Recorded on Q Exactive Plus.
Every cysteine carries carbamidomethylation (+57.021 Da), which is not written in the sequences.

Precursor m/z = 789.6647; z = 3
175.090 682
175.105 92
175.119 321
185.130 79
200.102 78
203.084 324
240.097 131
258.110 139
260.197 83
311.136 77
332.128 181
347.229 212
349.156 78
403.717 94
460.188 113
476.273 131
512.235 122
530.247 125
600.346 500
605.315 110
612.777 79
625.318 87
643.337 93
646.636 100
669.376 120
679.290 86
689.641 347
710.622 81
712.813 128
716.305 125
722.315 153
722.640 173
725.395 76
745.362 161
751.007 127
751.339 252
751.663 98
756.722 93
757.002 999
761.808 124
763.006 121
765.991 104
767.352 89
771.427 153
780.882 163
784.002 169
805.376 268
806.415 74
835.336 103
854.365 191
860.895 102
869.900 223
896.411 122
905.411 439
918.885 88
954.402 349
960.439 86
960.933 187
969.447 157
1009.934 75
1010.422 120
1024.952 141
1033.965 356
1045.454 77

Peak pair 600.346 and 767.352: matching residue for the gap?
Taking the difference yields 167.006, in agreement with serine (S) with phosphorylation, residue mass 166.998.

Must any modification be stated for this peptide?
Yes, list phosphorylation on S15.

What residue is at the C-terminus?
Arginine, written R.

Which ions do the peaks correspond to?
- 175.119: y1
- 600.346: y5
- 767.352: y6
- 761.808: y12++
- 854.365: y14++
- 918.885: y15++
- 954.402: y16++
- 679.290: y17+++
- 722.315: y18+++
- 765.991: y19+++
- 203.084: b2
- 332.128: b3
- 460.188: b4
- 1045.454: b10
- 669.376: y6-H3PO4
- 403.717: y7-H3PO4++
- 612.777: y10-H3PO4++
- 712.813: y12-H3PO4++
- 805.376: y14-H3PO4++
- 869.900: y15-H3PO4++
- 905.411: y16-H3PO4++
- 969.447: y17-H3PO4++
- 1009.934: y17-NH3++
- 1033.965: y18-H3PO4++
- 835.336: b15-H3PO4++
- 175.090: a2
- 757.002: prec-H3PO4+++
- 784.002: prec-NH3+++
- 200.102: int QA
- 240.097: int EQ-H2O
- 258.110: int EQ
- 722.640: y18+++ isotope
- 1010.422: y17-NH3++ isotope

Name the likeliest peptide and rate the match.
AMEQAEGKAEECEHS[Phospho]PAKER 99%